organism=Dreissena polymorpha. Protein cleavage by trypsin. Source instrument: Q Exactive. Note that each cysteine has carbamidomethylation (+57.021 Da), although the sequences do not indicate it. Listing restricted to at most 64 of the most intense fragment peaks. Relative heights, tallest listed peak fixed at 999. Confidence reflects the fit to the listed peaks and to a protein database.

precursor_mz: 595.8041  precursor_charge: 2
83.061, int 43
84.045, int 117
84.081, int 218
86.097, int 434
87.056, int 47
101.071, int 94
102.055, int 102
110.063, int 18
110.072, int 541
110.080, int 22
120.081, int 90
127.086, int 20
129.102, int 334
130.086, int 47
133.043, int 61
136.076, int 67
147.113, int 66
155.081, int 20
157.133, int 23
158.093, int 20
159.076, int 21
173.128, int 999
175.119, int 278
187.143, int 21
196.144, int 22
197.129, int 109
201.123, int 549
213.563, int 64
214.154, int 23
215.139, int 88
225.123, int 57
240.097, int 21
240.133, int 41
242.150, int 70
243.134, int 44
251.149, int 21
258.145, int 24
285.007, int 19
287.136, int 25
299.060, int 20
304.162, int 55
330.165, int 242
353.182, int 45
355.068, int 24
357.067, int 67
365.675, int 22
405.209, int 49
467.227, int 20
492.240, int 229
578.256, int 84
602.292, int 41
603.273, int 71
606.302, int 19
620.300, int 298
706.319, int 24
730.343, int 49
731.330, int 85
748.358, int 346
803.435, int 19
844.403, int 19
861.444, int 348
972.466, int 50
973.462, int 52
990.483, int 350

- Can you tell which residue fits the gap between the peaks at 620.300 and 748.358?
  The separation is 128.058, consistent with glutamine (Q) at residue mass 128.059.

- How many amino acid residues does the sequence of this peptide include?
  It contains 10 residues.

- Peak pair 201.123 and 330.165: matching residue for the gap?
  Delta = 129.042; match: glutamate (E) (residue mass 129.043).

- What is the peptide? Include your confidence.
  SLELQQSTER, 99%

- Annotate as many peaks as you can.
  84.045: imm(E-H2O); 86.097: imm(L/I); 101.071: imm(Q); 102.055: imm(E); 158.093: y1-NH3; 173.128: a2; 175.119: y1; 201.123: b2; 214.154: LQ-CO internal; 215.139: LE-CO internal; 225.123: LE-H2O internal; 242.150: LQ internal; 243.134: LE internal; 287.136: y2-NH3; 304.162: y2; 330.165: b3; 365.675: y6-H2O^2; 405.209: y3; 492.240: y4; 602.292: y5-H2O; 603.273: y5-NH3; 620.300: y5; 730.343: y6-H2O; 731.330: y6-NH3; 748.358: y6; 861.444: y7; 972.466: y8-H2O; 973.462: y8-NH3; 990.483: y8

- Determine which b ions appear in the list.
  b2 and b3.

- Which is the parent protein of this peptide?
  SLIT-ROBO Rho GTPase activating protein (DPMN_005057, A0A9D4MSH6), residues 311 to 320.

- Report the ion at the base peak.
  It is a2 at m/z 173.128: the first 2 residues (SL), charge 1+, minus CO.

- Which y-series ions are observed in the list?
  y1, y2, y3, y4, y5, y6, y7 and y8.